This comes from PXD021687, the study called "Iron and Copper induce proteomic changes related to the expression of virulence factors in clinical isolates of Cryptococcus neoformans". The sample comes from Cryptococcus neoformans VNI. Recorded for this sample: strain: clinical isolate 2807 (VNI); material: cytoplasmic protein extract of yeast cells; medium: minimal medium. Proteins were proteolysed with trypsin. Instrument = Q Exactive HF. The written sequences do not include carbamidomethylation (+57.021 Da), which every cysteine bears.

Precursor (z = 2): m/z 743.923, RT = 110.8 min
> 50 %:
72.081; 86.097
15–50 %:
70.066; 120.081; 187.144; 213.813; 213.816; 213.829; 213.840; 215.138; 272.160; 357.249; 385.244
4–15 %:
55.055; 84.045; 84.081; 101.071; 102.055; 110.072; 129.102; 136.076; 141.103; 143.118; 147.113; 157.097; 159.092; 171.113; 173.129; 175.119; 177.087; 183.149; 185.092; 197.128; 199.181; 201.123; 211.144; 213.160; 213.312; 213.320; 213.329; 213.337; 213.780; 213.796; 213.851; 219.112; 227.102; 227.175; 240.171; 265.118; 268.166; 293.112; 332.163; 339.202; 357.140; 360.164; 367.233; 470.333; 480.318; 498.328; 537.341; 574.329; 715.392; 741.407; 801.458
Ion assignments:
m/z 86.097: L/I immonium
m/z 175.119: y1
m/z 187.144: a2
m/z 197.128: b2-H2O
m/z 215.138: b2
m/z 272.160: b3
m/z 357.249: a4
m/z 367.233: b4-H2O
m/z 385.244: b4
m/z 470.333: a5
m/z 480.318: b5-H2O
m/z 498.328: b5
m/z 537.341: b6-H2O
m/z 574.329: y6
m/z 801.458: y9
Candidates, best first:
1. TLGIIGMGGIGSALAR, probability 0.90
PTMs: none; Molecular formula: C64H115N19O19S; Calculated mass: 1485.8337 Da; Explained intensity: 39%; Bonds covered: 7 of 15; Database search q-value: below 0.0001; Source protein: 2-hydroxyacid dehydrogenase (CNAG_01794, J9VX79); Protein positions: 162-177; Protein's organism: Cryptococcus neoformans; Measured neutral mass: 1485.831 Da